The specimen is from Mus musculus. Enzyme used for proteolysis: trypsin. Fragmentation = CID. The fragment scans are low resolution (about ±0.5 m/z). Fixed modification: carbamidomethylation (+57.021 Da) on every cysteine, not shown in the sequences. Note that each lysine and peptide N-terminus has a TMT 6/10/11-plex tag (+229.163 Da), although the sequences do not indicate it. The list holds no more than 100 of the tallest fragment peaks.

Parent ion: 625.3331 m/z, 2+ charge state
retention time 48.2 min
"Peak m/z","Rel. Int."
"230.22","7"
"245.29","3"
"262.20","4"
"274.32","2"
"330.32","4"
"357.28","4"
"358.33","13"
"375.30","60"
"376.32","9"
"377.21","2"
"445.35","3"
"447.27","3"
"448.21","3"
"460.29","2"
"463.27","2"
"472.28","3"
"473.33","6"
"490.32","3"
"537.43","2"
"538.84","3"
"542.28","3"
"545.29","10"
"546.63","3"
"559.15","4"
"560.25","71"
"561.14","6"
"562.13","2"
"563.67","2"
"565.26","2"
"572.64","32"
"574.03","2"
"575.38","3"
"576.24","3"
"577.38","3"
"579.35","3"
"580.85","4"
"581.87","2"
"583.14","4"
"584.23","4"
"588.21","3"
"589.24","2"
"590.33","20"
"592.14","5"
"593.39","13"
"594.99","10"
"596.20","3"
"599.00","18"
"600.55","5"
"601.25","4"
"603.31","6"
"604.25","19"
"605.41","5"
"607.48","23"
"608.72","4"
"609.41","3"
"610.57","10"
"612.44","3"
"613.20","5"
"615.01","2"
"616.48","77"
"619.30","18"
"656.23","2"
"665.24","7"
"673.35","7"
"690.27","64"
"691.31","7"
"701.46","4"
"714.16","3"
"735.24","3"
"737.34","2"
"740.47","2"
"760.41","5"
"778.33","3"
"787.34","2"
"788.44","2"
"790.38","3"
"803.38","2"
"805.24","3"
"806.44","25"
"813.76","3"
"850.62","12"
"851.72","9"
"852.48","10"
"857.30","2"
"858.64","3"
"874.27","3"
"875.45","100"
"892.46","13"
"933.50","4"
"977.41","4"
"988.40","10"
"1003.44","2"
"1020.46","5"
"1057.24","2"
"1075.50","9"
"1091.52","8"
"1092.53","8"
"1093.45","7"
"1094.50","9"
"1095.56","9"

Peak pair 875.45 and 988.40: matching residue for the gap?
The step is 112.95; leucine or isoleucine (L/I) has residue mass 113.08 and matches it.

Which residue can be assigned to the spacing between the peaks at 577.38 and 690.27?
Subtraction gives 112.89, which matches the residue mass of leucine or isoleucine (L/I) (113.08).

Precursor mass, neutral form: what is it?
1248.652 Da, found by subtracting 1.00728 from the m/z and multiplying the difference by 2.

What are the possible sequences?
QSDLSDLSR, 99%

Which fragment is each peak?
{"y2": 262.20, "y3": 375.30, "y4": 490.32, "y5": 577.38, "y6": 690.27, "y8": 892.46, "b1": 358.33, "b2": 445.35, "b3": 560.25, "b5": 760.41, "b6": 875.45, "b7": 988.40, "b8": 1075.50, "y4-H2O": 472.28, "y7-H2O": 787.34, "b3-H2O": 542.28, "a1": 330.32, "precursor-H2O++": 616.48, "y3 isotope": 376.32, "b3 isotope": 561.14, "y6 isotope": 691.31}

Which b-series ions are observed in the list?
b1, b2, b3, b5, b6, b7 and b8.

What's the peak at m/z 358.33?
m/z 358.33 corresponds to b1, i.e. the first residue (Q), charge 1+.

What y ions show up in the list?
y2, y3, y4, y5, y6 and y8.

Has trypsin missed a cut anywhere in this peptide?
There are none.